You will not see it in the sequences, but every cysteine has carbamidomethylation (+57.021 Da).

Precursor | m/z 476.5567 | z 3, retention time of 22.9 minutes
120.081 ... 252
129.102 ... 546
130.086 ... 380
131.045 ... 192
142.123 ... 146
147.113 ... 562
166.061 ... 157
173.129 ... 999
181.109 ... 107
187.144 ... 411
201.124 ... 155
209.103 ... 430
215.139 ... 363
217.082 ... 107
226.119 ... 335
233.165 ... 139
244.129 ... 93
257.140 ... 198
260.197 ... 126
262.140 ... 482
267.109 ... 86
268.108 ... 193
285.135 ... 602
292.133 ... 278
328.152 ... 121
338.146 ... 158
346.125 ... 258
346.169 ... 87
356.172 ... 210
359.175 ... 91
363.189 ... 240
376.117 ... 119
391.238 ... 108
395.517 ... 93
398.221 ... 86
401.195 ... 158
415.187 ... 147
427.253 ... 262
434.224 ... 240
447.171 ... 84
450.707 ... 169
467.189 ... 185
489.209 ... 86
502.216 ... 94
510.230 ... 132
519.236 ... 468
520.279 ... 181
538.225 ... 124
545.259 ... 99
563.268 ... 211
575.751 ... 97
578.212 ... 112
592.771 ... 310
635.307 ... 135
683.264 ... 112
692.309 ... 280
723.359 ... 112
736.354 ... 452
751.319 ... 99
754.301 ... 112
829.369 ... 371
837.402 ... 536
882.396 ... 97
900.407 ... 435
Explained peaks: 120.081 (Imm-F), 129.102 (y1-H2O), 130.086 (y1-NH3), 131.045 (b1), 147.113 (y1), 209.103 (y4-NH3++), 217.082 (internal TD), 226.119 (b2-H2O), 244.129 (b2), 257.140 (internal FH-CO), 262.140 (y2), 267.109 (internal HE), 285.135 (internal FH), 338.146 (y6-NH3++), 356.172 (internal FHA), 363.189 (y3), 395.517 (y10+++), 398.221 (internal LFH), 415.187 (y7++), 434.224 (y4), 450.707 (y8++), 467.189 (internal AHEE), 510.230 (y9-H2O++), 519.236 (y9++), 545.259 (y5-H2O), 563.268 (y5), 592.771 (y10++), 692.309 (y6), 736.354 (b6), 829.369 (y7), 882.396 (y8-H2O), 900.407 (y8)
Candidate sequences: {"[Carbamyl]-SLFHAHEEATDK": "99%"}
Calculated monoisotopic mass: 1426.6477 Da; Intensity explained: 58%; Bonds covered: 11 of 11; Protein: Dedicator of cytokinesis protein 2 (DOCK2, Q92608)

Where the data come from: Species of origin: Homo sapiens. The sample: clinical group: histologically normal; time: adult; material: monocytes; extract: basic reversed-phase peptide fractionation; method: basic reversed-phase fractionation, LTQ Orbitrap Elite; fraction: 21. How were the ions fragmented? By HCD.